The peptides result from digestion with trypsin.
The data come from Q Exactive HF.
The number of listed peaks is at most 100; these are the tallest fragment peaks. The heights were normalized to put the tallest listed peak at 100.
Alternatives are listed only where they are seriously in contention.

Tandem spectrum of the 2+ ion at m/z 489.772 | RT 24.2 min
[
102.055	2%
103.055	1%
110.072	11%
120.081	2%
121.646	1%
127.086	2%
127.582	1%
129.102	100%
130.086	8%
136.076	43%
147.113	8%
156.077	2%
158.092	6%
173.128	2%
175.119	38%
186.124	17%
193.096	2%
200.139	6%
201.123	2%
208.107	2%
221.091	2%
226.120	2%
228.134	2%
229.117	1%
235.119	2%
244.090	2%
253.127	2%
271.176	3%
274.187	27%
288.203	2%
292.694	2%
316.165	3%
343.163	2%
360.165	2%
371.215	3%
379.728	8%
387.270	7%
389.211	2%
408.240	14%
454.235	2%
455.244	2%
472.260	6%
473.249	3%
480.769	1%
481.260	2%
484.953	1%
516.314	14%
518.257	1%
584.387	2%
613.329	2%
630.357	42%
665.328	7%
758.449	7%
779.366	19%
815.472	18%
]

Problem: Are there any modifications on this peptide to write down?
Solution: No, none.

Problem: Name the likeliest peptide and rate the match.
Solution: YGKNEVLR [0.99]

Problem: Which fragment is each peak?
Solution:
immonium E	102.06
immonium Y	136.08
y1-NH3	158.09
y1	175.12
internal GK	186.12
a2	193.10
internal EV-CO	201.12
b2	221.09
internal EV	229.12
internal NE	244.09
y2-NH3	271.18
y2	288.20
internal NEV	343.16
y6-NH3 2+	371.22
y6 2+	379.73
y3	387.27
y7 2+	408.24
precursor-H2O 2+	480.77
precursor-NH3 2+	481.26
y4	516.31
y5-NH3	613.33
y5	630.36
y6	758.45
y7	815.47

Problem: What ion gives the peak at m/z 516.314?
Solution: The ion observed at m/z 516.314 is y4. It represents the last 4 residues (EVLR), charge 1+.